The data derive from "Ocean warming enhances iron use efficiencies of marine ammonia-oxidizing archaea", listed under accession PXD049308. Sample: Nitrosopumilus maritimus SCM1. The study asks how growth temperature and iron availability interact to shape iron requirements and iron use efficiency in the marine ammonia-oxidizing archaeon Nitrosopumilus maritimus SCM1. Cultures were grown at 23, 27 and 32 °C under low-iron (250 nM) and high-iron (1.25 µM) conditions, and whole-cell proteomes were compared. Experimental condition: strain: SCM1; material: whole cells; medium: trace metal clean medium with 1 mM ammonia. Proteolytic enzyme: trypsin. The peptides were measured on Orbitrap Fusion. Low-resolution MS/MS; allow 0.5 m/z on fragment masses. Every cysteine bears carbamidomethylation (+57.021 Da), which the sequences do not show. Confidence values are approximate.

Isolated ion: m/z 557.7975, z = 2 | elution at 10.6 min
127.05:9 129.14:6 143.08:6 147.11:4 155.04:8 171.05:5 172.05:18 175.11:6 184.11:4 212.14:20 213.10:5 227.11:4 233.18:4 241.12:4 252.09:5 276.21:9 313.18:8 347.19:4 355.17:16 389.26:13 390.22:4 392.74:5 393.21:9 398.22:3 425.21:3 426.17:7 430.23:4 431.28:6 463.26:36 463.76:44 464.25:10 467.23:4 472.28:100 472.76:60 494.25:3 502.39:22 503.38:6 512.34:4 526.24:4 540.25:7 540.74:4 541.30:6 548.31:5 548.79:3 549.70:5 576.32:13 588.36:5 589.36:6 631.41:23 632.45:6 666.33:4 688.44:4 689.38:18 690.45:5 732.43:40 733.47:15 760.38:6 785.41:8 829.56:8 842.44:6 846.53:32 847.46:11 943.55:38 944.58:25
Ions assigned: 155.04 b2-NH3+; 172.05 b2+; 175.11 y1+; 241.12 a3+; 252.09 b3-NH3+; 276.21 y2+; 355.17 a4+; 389.26 y3+; 390.22 y3+ isotope; 463.26 y8-H2O++; 467.23 b5-NH3+; 472.28 y8++; 502.39 y4+; 503.38 y4+ isotope; 548.79 precursor-H2O++; 631.41 y5+; 632.45 y5+ isotope; 732.43 y6+; 733.47 y6+ isotope; 829.56 y7-NH3+; 846.53 y7+; 847.46 y7+ isotope; 943.55 y8+; 944.58 y8+ isotope
Shortlist: {"GNPNTELITR": "confident"}
Mods: none | Elemental formula: C46H79N15O17 | Calculated mass: 1113.5778 Da | Bonds covered: 8 of 9 | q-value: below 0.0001 | Protein: Threonine synthase (Nmar_0833, A9A5L8) | Location: 316-325 | Taxon: Nitrosopumilus maritimus | Residues the ladder does not order: G1-N2